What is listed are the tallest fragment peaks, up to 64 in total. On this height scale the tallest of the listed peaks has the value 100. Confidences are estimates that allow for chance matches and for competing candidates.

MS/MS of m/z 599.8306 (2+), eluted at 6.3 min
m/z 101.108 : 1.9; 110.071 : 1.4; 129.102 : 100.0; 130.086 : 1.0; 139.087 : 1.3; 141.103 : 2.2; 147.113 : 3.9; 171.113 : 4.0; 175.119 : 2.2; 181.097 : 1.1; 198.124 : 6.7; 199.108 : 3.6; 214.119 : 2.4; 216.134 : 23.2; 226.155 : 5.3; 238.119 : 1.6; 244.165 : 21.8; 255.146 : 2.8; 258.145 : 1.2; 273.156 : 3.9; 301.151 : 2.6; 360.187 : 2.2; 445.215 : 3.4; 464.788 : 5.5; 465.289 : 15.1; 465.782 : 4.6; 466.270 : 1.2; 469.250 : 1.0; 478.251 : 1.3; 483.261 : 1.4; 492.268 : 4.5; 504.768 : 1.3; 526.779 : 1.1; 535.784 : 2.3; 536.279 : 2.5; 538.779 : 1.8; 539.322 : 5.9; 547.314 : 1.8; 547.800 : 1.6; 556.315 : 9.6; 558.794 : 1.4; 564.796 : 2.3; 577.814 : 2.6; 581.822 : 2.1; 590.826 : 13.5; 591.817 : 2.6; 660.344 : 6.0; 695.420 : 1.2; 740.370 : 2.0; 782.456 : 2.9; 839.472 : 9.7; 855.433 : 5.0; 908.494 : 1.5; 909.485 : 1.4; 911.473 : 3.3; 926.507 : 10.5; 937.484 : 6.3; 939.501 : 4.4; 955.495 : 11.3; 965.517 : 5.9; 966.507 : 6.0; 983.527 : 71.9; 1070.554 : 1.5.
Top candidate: SKGSGSRPPTPK
ID confidence: 0.99
PTMs: none; Theoretical neutral mass: 1197.6466 Da; Mass error: +0.1 ppm; Backbone bonds with an ion: 9 of 11; Protein match: Serine/threonine-protein kinase VRK3 (VRK3, Q8IV63); Protein's organism: Homo sapiens; Observed mass: 1197.647 Da
Fragment assignments:
y1 147.113
y2 244.165
y5 539.322
y6 695.420
y7 782.456
y8 839.472
y9 926.507
y10 983.527
y10^2 492.268
y11^2 556.315
b2 216.134
b3 273.156
b4 360.187
b7 660.344
b10 955.495
b10^2 478.251
b11^2 526.779
y1-18 129.102
y1-17 130.086
y2-18 226.155
y9-18 908.494
y9-17 909.485
y10-18 965.517
y10-17 966.507
y10-18^2 483.261
y11-18^2 547.314
y11-17^2 547.800
b2-18 198.124
b2-17 199.108
b3-18 255.146
b8-17 740.370
b10-18 937.484
b10-18^2 469.250
p-18^2 590.826
immonium K 101.108

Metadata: Taxonomy: Homo sapiens. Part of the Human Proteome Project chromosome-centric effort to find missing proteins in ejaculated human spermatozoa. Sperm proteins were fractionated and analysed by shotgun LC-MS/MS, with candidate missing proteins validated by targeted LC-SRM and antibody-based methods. Sample conditions: material: ejaculated spermatozoa. Cleavage enzyme: trypsin. Fragmentation was carried out by HCD.